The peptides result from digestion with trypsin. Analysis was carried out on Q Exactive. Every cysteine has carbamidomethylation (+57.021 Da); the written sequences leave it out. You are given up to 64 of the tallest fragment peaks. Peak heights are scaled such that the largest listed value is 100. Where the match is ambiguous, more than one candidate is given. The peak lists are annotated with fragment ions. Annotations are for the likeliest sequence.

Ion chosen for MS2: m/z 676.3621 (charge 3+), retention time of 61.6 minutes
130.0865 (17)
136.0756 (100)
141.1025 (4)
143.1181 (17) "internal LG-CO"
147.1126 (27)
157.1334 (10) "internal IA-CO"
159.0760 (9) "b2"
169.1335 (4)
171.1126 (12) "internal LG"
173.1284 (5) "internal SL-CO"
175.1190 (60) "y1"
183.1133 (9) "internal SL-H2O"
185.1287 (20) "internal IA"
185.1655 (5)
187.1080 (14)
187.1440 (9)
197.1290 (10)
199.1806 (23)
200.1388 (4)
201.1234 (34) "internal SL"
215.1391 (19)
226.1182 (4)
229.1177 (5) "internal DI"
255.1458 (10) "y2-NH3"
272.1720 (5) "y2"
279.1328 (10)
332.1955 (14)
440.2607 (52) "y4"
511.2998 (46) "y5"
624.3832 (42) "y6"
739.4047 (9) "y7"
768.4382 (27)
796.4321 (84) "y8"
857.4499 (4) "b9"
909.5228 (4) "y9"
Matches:
1. ASANKSLGQFNLGDIAPAPR (secure)
Mods: none
Elemental formula: C88H143N27O28
Monoisotopic mass: 2026.0596 Da
Matched intensity: 60%
Bonds covered: 10 of 19
Order taken from the database: A1-S2, A3-Q9, F10-N11, P17-A18